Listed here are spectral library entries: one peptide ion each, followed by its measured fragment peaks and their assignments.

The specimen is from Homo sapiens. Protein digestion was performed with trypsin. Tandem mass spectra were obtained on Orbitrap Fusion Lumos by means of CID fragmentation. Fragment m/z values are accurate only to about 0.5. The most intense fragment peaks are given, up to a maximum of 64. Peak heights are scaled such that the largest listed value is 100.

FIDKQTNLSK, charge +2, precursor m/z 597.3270
228.19   11
233.23   29 (a2)
234.21   14
327.23   13
328.27   18
347.29   16 (y3)
369.26   16
376.29   13 (b3)
395.32   11
409.98   18 (y7++)
414.39   12
415.35   20
458.54   14
467.33   33 (y8++)
468.01   31
504.39   10 (b4)
516.13   14
523.67   15
524.48   24
539.41   14
552.32   15
554.41   15
555.42   12
558.16   33
561.34   11
562.35   28 (y5)
563.48   20
564.64   17
565.54   17
568.39   16
569.45   27
570.63   11
575.70   19
577.33   11
578.38   32
579.41   66
580.39   61
581.31   17
582.12   13
583.08   10
584.93   20
585.94   13
587.09   52
588.06   100 (precursor-H2O++)
588.85   50
589.47   27
590.93   13
673.46   16
674.46   11
690.46   28 (y6)
691.42   22
692.50   15
693.51   11
818.50   20 (y7)
819.51   16
848.49   18
916.53   11 (y8-NH3)
933.57   58 (y8)
934.55   53
935.53   12
960.57   11 (b8)
961.56   12
1036.65   11
1037.64   12
ID confidence: 99%

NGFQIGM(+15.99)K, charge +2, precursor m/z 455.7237
155.16   3 (b2-NH3)
172.20   4 (b2)
175.14   5
251.25   13
268.22   3
274.25   3
283.17   3
302.21   4 (b3-NH3)
319.19   19 (b3)
320.23   3
351.20   25 (y3)
352.25   3 (y3 isotope)
370.42   6
390.93   4
399.09   18
399.96   5
408.47   4
415.17   6
416.16   5
423.92   13
426.11   4
430.09   9
431.07   3
433.14   2
435.59   3
437.41   5
438.54   31
439.50   9
441.09   4
442.14   3
444.02   3
446.11   10
447.09   100 (precursor-H2O++)
447.96   22
449.25   4
450.29   3
464.23   16 (y4)
465.26   4 (y4 isotope)
526.30   4
542.49   3
543.19   7 (b5-NH3)
544.35   9
555.44   4
560.30   7 (b5)
570.39   3
575.34   4 (y5-NH3)
592.37   28 (y5)
593.36   9 (y5 isotope)
602.35   4
608.44   3
612.07   12
643.46   25
644.43   9
669.49   13
670.45   4
736.58   4
739.45   10 (y6)
740.42   4 (y6 isotope)
747.35   3 (b7-NH3)
764.38   4 (b7)
796.48   4 (y7)
797.53   2 (y7 isotope)
806.44   9
807.42   4
ID confidence: 99%